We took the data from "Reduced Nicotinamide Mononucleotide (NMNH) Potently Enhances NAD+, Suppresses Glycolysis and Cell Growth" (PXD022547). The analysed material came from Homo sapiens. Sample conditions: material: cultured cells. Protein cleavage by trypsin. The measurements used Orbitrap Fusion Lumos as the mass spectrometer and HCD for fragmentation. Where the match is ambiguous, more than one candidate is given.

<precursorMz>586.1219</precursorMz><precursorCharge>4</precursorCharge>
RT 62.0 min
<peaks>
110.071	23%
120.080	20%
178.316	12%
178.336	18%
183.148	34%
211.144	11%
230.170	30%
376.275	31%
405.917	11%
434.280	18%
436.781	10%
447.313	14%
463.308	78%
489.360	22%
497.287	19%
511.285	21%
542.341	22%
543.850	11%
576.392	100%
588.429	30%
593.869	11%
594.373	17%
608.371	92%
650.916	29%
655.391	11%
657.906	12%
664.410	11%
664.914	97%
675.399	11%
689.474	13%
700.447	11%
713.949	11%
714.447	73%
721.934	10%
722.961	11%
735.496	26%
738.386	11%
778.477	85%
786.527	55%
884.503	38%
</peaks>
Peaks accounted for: 376.275: y1, 463.308: y2, 576.392: y3, 689.474: y4, 786.527: y5, 543.850: b5^2, 608.371: b6^2, 405.917: b6^3, 664.914: b7^2, 714.447: b8^2, 778.477: b9^2, 183.148: internal PI-28, 211.144: internal PI, 230.170: cleaved tag
Best match: (tmt)-KK(tmt)ELEEIVQPIISK(tmt)
Estimated confidence: 0.80
Alternatives: K(tmt)K(tmt)ELEEIVQPIISK(tmt) (0.20)
Same sequence; the site is what is uncertain.
From protein: Endoplasmic reticulum chaperone BiP (HSPA5, P11021)
Protein positions: 620-633
Taxon: Homo sapiens